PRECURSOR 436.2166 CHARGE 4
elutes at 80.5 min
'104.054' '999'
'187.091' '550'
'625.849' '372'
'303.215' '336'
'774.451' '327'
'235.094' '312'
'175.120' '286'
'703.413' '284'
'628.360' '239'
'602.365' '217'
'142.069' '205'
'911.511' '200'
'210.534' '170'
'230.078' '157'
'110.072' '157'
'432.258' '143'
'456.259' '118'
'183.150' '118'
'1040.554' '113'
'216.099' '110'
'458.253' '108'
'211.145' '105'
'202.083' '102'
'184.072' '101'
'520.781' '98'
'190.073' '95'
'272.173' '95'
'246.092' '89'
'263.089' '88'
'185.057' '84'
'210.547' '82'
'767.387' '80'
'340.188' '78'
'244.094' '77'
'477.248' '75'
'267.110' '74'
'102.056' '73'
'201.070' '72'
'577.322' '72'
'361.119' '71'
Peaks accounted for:
| m/z | ion |
|---|---|
| 175.120 | y1+ |
| 303.215 | y2+ |
| 432.258 | y3+ |
| 602.365 | y5+ |
| 703.413 | y6+ |
| 774.451 | y7+ |
| 911.511 | y8+ |
| 456.259 | y8++ |
| 1040.554 | y9+ |
| 520.781 | y9++ |
| 577.322 | y10++ |
| 625.849 | y11++ |
| 263.089 | b2+ |
| 235.094 | a2+ |
| 183.150 | internal-PL-CO |
| 202.083 | internal-ND-CO |
| 211.145 | internal-PL |
| 230.078 | internal-ND |
| 246.092 | internal-MN |
| 267.110 | internal-EH |
| 340.188 | internal-PLE |
| 361.119 | internal-MND |
| 477.248 | internal-PLEH |
| 102.056 | imm(E) |
| 104.054 | imm(M) |
| 110.072 | imm(H) |
Suggested sequence: MMNDPLEHATGIEKR
Assignment confidence: 99%
PTMs: none | Calculated monoisotopic mass: 1740.8287 Da | Explained intensity: 71% | Cleavages seen: 11 of 14 | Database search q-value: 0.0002 | Source protein: RH49324p (COX5B, Q86NN8) | Species: Drosophila melanogaster | Measured neutral mass: 1740.837 Da | Residues whose order the peaks leave open: N3-D4, G11-I12

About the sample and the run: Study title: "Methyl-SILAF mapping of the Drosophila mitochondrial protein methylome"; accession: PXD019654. Source organism: Drosophila melanogaster. Protein cleavage by trypsin. Note that fragmentation was by HCD.